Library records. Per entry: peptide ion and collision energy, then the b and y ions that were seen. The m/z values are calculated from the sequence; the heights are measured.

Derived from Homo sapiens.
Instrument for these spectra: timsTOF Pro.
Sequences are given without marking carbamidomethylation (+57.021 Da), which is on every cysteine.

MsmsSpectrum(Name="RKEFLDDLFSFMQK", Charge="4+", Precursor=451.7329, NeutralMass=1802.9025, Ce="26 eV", data=[(674.398, 100, "b5"), (561.314, 71, "b4"), (640.312, 53, "y5"), (904.452, 53, "b7"), (275.171, 45, "y2")])

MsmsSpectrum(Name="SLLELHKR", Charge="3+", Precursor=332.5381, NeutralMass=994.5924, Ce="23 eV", data=[(440.273, 100, "y3"), (277.182, 72, "y4 2+"), (553.357, 57, "y4"), (682.399, 51, "y5"), (314.207, 38, "b3"), (795.484, 33, "y6")])

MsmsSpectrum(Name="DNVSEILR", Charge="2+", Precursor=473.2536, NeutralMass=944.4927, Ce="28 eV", data=[(617.362, 100, "y5"), (530.330, 52, "y4"), (716.430, 33, "y6"), (401.287, 24, "y3"), (230.077, 10, "b2"), (288.203, 9, "y2"), (329.146, 3, "b3")])

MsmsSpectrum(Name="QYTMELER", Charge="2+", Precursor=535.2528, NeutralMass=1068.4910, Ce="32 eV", data=[(778.376, 100, "y6"), (677.329, 68, "y5"), (546.288, 64, "y4"), (417.246, 53, "y3"), (304.162, 46, "y2"), (393.177, 44, "b3"), (941.440, 30, "y7"), (653.260, 25, "b5")])

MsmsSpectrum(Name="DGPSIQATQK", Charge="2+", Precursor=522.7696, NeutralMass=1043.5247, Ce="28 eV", data=[(447.256, 100, "y4"), (376.219, 68, "y3"), (575.315, 59, "y5"), (688.399, 59, "y6"), (669.320, 55, "b7"), (872.484, 54, "y8"), (775.431, 12, "y7")])

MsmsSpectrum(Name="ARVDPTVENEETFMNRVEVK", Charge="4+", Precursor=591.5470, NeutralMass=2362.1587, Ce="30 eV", data=[(442.241, 100, "b4"), (640.341, 62, "b6"), (748.364, 53, "y12 2+"), (511.776, 37, "y8 2+"), (246.181, 30, "y2"), (474.292, 30, "y4"), (812.885, 29, "y13 2+"), (556.273, 29, "b10 2+"), (862.420, 27, "y14 2+"), (539.294, 27, "b5"), (739.410, 27, "b7"), (691.343, 26, "y11 2+"), (372.722, 26, "y6 2+"), (562.300, 25, "y9 2+"), (630.393, 22, "y5"), (626.821, 21, "y10 2+"), (875.477, 20, "y7"), (671.318, 20, "b12 2+"), (327.214, 19, "b3"), (982.495, 17, "b9"), (1252.635, 17, "y10"), (868.452, 16, "b8"), (320.674, 16, "b6 2+"), (1022.545, 16, "y8"), (744.436, 10, "y6"), (1123.593, 7, "y9")])